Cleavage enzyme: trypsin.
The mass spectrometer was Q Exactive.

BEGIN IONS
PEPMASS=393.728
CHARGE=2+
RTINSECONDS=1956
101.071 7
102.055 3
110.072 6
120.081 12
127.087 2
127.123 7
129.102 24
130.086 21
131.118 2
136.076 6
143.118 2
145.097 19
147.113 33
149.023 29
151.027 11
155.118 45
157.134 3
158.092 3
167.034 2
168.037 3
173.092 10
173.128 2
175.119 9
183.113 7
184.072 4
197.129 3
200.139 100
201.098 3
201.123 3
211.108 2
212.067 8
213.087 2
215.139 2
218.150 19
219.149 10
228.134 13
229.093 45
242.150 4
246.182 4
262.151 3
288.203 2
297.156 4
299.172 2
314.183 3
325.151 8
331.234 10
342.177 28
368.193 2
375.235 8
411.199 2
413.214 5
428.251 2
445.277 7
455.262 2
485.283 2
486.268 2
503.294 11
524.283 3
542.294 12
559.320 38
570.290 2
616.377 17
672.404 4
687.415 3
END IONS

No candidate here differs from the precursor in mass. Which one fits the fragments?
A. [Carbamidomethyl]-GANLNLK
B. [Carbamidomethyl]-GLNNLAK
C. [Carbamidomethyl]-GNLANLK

Choose B, [Carbamidomethyl]-GLNNLAK.

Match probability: 85%
Assigned peaks:
y1-H2O: 129.102
y1-NH3: 130.086
y1: 147.113
a2: 200.139
int. NN-CO: 201.098
y2-NH3: 201.123
y2: 218.150
b2: 228.134
int. NN: 229.093
int. NLA: 299.172
a3: 314.183
b3-NH3: 325.151
y3: 331.234
b3: 342.177
int. NNLA: 413.214
y4-NH3: 428.251
y4: 445.277
int. LNNL: 455.262
y5-NH3: 542.294
y5: 559.320
y6: 672.404